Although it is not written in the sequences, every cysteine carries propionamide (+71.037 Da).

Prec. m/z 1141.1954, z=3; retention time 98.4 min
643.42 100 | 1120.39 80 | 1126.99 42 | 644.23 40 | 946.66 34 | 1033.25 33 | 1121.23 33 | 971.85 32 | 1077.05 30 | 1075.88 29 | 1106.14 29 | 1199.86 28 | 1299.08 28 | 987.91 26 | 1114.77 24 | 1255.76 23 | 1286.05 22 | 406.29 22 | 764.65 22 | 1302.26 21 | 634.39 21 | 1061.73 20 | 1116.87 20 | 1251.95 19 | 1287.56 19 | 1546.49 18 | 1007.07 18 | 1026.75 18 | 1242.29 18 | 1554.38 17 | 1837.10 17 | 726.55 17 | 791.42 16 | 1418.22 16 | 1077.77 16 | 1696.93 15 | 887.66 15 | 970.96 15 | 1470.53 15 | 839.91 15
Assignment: [Gln->pyro-Glu]-QM[Oxidation]FGNADM[Oxidation]NTFPTFKFEDPKFEVIEKPQA 0.90
PTMs: cyclisation to pyroglutamate on the N-terminus, oxidation on M2 and oxidation on M8; Chemical formula: C156H225N35O48S2; Calculated mass: 3420.5683 Da; Precursor mass error: -1.1 ppm; Cleavages seen: 7 of 28; Protein match: ATP synthase peripheral stalk subunit F6, mitochondrial (ATP5PF, P18859); Location: 80-108; Residues the ladder does not order: Q1-F3, G4-N9, T10-F11, P12-T13, F14-F16, E17-D18, P19-K26, P27-A29
Ion assignments:
643.42	y11^2
1075.88	y18^2
1199.86	y20^2
406.29	b3
1470.53	b13
946.66	b16^2
1554.38	b26^2

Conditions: The sample was taken from Homo sapiens. Conditions of this sample: material: neurons. Proteolysis: trypsin. MS/MS on LTQ Orbitrap Velos, fragmentation by CID. MS2 resolution: low (0.5 m/z tolerance).